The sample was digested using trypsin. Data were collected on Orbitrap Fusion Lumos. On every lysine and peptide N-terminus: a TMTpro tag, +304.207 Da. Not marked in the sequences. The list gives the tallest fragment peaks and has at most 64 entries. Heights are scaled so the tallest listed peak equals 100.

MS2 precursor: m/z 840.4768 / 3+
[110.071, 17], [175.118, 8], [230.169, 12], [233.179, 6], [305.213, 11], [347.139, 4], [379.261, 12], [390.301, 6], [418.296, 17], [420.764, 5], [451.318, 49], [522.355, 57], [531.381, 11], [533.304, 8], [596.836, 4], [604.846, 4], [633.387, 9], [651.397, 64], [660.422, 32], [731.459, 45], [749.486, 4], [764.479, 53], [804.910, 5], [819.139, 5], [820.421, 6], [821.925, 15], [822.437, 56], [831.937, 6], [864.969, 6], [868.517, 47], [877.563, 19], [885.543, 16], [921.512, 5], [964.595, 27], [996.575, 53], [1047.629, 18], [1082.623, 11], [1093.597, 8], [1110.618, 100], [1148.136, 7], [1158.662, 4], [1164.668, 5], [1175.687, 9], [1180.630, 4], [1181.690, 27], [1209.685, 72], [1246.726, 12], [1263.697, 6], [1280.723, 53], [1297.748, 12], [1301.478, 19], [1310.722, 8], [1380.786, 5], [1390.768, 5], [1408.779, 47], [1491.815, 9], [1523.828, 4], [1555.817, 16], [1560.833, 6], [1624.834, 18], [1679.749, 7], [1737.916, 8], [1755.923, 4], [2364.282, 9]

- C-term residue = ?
  Lysine [K].

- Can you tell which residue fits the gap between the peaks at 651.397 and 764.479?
  A difference of 113.082 is observed; it matches leucine or isoleucine (L/I), residue mass 113.084.

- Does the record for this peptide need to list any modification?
  Yes, this peptide has oxidation on M11.

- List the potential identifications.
  ILEAHQNVAQM[Oxidation]SLIEAK
Estimated probability: 99%
Next best: none close

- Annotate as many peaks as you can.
  Imm-H 110.07, whole tag 305.21, internal AQM[Oxidation] 347.14, a1 390.30, b1 418.30, y1 451.32, y2 522.36, b2 531.38, b8-NH3++ 596.84, y3-H2O 633.39, y3 651.40, b3 660.42, b4 731.46, y4 764.48, p-CH4SO+++ 819.14, b12++ 821.93, b5 868.52, y5 877.56, y6 964.60, b6 996.58, y7-CH4SO 1047.63, a7 1082.62, b7-NH3 1093.60, b7 1110.62, y8-CH4SO 1175.69, a8 1181.69, b8 1209.69, y9-CH4SO 1246.73, b9-NH3 1263.70, b9 1280.72, y9 1310.72, a10 1380.79, b10-H2O 1390.77, b10 1408.78, b11-CH4SO 1491.82, y11 1523.83, b11 1555.82, b12-H2O 1624.83, b13-H2O 1737.92, b13 1755.92